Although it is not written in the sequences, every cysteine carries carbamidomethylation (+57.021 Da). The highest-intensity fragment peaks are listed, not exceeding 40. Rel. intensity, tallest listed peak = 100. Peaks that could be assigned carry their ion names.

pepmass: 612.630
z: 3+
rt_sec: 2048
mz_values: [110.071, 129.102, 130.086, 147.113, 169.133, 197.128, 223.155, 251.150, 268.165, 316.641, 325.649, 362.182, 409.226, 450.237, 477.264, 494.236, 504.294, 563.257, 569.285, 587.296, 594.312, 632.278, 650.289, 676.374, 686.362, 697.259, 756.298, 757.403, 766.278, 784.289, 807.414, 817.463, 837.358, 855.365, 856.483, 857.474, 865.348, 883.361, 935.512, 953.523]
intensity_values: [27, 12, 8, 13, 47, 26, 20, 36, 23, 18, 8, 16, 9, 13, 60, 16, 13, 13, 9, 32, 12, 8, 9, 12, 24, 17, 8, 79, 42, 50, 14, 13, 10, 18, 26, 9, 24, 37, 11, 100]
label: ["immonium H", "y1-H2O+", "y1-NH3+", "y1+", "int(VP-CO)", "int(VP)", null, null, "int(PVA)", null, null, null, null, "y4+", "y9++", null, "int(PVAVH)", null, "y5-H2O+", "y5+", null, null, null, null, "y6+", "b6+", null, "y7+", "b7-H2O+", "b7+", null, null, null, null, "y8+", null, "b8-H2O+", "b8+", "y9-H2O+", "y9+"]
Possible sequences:
1) [Carbamyl]-HLEGGCSVPVAVHTAMK: 0.90
Modifications: carbamylation on the N-terminus
Theoretical neutral mass: 1834.8818 Da

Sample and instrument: The biological material was derived from Homo sapiens. The digestion used trypsin. Frag. method: HCD.